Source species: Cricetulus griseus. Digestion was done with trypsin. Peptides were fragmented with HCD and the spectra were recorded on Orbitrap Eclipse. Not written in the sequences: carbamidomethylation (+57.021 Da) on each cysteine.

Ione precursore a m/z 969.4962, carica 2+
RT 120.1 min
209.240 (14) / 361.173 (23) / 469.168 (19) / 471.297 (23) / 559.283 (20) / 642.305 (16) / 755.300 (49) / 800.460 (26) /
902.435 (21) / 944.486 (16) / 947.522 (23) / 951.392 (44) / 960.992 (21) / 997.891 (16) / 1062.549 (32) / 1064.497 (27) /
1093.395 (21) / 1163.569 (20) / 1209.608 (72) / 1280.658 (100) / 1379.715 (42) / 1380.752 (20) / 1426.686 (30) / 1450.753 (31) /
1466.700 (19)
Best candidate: SLGETAVAFDFGPLATVSR
Assignment confidence: 90%
Other candidates: none close
Mods: none
Chemical formula: C87H136N22O28
Backbone bonds with an ion: 7 of 18
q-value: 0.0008
Measured neutral mass: 1936.978 Da
Specificity: one end was not made by the enzyme
Assignments:
800.460  y8
947.522  y9
960.992  precursor-NH3^2+
1062.549  y10
1209.608  y11
1280.658  y12
1379.715  y13
1450.753  y14